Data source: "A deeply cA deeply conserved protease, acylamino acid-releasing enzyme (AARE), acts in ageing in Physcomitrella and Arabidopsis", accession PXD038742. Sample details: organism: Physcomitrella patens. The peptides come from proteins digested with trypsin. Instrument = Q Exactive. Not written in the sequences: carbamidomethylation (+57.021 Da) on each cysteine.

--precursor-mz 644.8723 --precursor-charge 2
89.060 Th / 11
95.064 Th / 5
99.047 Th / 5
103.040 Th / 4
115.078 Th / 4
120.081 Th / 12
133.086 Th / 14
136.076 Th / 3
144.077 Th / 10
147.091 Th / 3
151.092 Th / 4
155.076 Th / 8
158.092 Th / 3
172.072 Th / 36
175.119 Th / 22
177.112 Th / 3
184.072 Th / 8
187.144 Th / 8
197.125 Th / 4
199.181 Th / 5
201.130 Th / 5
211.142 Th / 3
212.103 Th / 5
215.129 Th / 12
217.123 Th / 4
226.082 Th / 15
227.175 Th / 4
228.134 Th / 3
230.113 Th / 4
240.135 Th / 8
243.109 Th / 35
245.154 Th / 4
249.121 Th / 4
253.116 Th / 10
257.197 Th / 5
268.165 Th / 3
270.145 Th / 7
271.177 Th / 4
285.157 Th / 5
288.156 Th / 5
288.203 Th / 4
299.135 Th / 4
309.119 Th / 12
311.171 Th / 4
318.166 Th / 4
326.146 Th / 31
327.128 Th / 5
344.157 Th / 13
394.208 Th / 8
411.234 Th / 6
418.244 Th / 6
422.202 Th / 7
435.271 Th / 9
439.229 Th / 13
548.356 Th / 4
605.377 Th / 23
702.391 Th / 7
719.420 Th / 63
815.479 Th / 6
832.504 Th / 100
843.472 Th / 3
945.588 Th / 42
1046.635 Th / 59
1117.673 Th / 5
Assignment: NGATIINGLFLR
Est. probability: 0.99
Lower-ranked matches: -
Mods: none
Calculated mass: 1287.7299 Da
Mass error: +0.1 ppm
Share of listed intensity explained: 73%
Backbone bonds with an ion: 10 of 11
Order not shown by the fragments: N1-G2
Fragment annotation: 175.119 is y1, 288.203 is y2, 435.271 is y3, 548.356 is y4, 605.377 is y5, 719.420 is y6, 832.504 is y7, 945.588 is y8, 1046.635 is y9, 1117.673 is y10, 172.072 is b2, 243.109 is b3, 344.157 is b4, 158.092 is y1-NH3, 271.177 is y2-NH3, 418.244 is y3-NH3, 702.391 is y6-NH3, 815.479 is y7-NH3, 226.082 is b3-NH3, 326.146 is b4-H2O, 327.128 is b4-NH3, 439.229 is b5-H2O, 144.077 is a2, 199.181 is int. II-CO, 212.103 is int. GAT-H2O, 227.175 is int. II, 228.134 is int. IN, 230.113 is int. GAT, 285.157 is int. ING, 120.081 is imm. F